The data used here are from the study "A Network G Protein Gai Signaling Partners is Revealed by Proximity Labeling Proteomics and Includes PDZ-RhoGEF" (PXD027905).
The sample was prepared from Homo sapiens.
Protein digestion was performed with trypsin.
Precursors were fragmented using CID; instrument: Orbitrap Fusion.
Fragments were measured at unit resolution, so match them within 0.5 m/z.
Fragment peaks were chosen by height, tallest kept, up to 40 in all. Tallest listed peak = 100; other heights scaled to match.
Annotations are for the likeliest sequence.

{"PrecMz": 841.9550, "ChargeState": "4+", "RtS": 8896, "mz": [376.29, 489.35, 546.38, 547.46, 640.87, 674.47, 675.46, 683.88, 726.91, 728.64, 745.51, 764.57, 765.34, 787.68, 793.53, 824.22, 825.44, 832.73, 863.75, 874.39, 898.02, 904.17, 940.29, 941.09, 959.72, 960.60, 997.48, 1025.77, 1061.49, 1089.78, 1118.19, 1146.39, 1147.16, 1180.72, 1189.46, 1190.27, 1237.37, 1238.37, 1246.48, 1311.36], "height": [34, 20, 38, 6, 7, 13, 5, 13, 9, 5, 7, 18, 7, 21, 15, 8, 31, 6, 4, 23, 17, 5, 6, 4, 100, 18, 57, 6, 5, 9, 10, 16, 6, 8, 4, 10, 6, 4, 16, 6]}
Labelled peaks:
376.29  y1 +K[TMT6plex]
489.35  y2 +I
546.38  y3 +G
674.47  y4 +Q
745.51  y5 +A
874.39  y6 +E
904.17  b11(2+)
1089.78  b14(2+) +LEE
1146.39  b15(2+) +L
1246.48  b17(2+) +SL
1180.72  b16-18(2+)
1237.37  b17-18(2+)
547.46  y3 isotope
675.46  y4 isotope
Plausible peptides:
  [TMT6plex]-QDFDEDDILK[TMT6plex]ELEELSLEAQGIK[TMT6plex], 99%
PTMs: a TMT 6/10/11-plex tag on the N-terminus, a TMT 6/10/11-plex tag on K10 and a TMT 6/10/11-plex tag on K23
Elemental formula: C140[13C]12H245N30[15N]3O51
Calculated monoisotopic mass: 3363.7906 Da
Precursor mass error: +0.1 ppm
Share of listed intensity explained: 34%
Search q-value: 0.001
Source protein: Eukaryotic translation initiation factor 5B (EIF5B, O60841)
Precursor neutral mass: 3363.791 Da
Residues whose order the peaks leave open: Q1-E11, L12-E14, S16-L17